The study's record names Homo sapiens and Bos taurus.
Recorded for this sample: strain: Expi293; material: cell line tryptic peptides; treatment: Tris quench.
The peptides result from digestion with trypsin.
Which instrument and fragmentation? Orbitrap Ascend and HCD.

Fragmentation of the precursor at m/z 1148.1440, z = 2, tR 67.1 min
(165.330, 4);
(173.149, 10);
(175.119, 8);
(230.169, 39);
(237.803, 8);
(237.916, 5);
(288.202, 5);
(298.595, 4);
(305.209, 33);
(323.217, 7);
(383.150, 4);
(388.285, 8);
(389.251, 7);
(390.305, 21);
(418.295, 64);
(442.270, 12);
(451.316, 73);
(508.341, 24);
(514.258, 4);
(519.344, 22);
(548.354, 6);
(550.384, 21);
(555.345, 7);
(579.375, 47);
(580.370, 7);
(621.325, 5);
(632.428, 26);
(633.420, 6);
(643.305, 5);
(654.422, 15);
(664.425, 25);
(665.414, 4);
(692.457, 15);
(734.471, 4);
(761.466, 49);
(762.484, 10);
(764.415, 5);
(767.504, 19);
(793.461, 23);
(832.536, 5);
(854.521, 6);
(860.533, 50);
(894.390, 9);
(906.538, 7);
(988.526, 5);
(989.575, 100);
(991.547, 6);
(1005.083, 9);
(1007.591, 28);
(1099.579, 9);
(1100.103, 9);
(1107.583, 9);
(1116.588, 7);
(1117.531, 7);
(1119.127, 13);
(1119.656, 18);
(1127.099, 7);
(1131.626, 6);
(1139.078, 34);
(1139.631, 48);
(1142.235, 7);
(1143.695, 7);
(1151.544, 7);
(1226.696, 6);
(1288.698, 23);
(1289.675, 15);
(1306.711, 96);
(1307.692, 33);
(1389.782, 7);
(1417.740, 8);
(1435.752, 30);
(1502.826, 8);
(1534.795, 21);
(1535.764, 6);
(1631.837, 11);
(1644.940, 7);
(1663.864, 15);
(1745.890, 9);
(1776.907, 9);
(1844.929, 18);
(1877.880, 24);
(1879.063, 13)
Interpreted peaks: 305.209 [intact tag]; 390.305 [a1]; 418.295 [b1]; 451.316 [y1]; 519.344 [b2]; 550.384 [y2]; 632.428 [b3]; 664.425 [y3]; 761.466 [b4]; 793.461 [y4]; 832.536 [a5]; 860.533 [b5]; 906.538 [y5]; 989.575 [b6]; 1007.591 [y6]; 1139.631 [precursor-NH3^2]; 1288.698 [b9]; 1289.675 [y9-NH3]; 1306.711 [y9]; 1417.740 [y10-H2O]; 1435.752 [y10]; 1502.826 [b11]; 1534.795 [y11]; 1631.837 [b12]; 1663.864 [y12]; 1745.890 [b13]; 1776.907 [y13]; 1844.929 [b14]
Candidate peptides:
* (tmtpro)-ITLEVEPSDTIENVK(tmtpro) [confident, 99%]
PTMs: a TMTpro tag on the N-terminus and a TMTpro tag on K15
Chemical formula: C89[13C]14H173N19[15N]4O34
Monoisotopic mass: 2294.2866 Da
Error: -5.7 ppm
Matched intensity: 60%
Bond coverage: 12 of 14
Precursor neutral mass: 2294.273 Da
Residues the ladder does not order: P7-D9